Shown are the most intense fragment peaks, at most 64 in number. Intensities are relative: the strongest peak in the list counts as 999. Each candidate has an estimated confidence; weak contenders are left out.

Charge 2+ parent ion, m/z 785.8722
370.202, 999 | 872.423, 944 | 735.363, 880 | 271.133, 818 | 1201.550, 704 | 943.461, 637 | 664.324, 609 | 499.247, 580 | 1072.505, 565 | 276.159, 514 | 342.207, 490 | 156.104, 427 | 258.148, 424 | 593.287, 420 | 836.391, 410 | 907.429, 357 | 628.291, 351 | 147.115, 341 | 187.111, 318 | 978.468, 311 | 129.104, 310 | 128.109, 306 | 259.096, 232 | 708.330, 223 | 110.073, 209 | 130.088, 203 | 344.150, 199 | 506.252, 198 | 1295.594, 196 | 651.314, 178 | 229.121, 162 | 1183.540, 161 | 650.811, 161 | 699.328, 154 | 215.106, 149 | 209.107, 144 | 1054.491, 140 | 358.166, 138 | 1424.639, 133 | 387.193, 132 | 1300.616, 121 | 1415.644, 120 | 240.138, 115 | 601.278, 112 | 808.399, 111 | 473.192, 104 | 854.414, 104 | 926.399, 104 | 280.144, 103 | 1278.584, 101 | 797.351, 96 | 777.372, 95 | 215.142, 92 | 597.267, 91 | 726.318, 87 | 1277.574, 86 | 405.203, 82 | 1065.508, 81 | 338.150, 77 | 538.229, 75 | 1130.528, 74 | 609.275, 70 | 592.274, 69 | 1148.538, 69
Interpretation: (ac)-LDVEEAHAASTEEK
Match probability: 99%
Other possibilities: none
PTMs: acetylation on the N-terminus; Calculated monoisotopic mass: 1569.7158 Da; Precursor error: +8.9 ppm; Matched intensity: 95%; Protein: m7GpppX diphosphatase (DCPS, Q96C86); Protein positions: 15-28; Taxon: Homo sapiens; Neutral mass: 1569.730 Da
Peaks accounted for:
370.202, 999 b3 | 872.423, 944 y8 | 735.363, 880 y7 | 271.133, 818 b2 | 1201.550, 704 y11 | 943.461, 637 y9 | 664.324, 609 y6 | 499.247, 580 b4 | 1072.505, 565 y10 | 276.159, 514 y2 | 342.207, 490 a3 | 156.104, 427 b1 | 258.148, 424 y2-H2O | 593.287, 420 y5 | 836.391, 410 b7 | 907.429, 357 b8 | 628.291, 351 b5 | 147.115, 341 y1 | 187.111, 318 int(DV-CO) | 978.468, 311 b9 | 129.104, 310 y1-H2O | 128.109, 306 a1 | 259.096, 232 int(EE) | 708.330, 223 y13++ | 110.073, 209 Imm-H | 130.088, 203 y1-NH3 | 344.150, 199 int(DVE) | 506.252, 198 y4 | 1295.594, 196 b12 | 651.314, 178 y12++ 13C | 229.121, 162 int(VE) | 1183.540, 161 y11-H2O | 650.811, 161 y12++ | 699.328, 154 b6 | 215.106, 149 int(DV) | 209.107, 144 int(AH) | 1054.491, 140 y10-H2O | 358.166, 138 int(VEE) | 1424.639, 133 b13 | 387.193, 132 y3-H2O | 1300.616, 121 y12 | 1415.644, 120 y13 | 240.138, 115 unassigned | 601.278, 112 y11++ | 808.399, 111 a7 | 473.192, 104 int(DVEE) | 854.414, 104 y8-H2O | 926.399, 104 unassigned | 280.144, 103 int(AHA) | 1278.584, 101 b12-H2O 13C | 797.351, 96 unassigned | 777.372, 95 unassigned | 215.142, 92 unassigned | 597.267, 91 unassigned | 726.318, 87 unassigned | 1277.574, 86 b12-H2O | 405.203, 82 y3 | 1065.508, 81 b10 | 338.150, 77 int(EAH) | 538.229, 75 unassigned | 1130.528, 74 unassigned | 609.275, 70 unassigned | 592.274, 69 y11-H2O++ | 1148.538, 69 b11-H2O

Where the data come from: This sample is of Homo sapiens origin. Tandem mass spectra were obtained by HCD.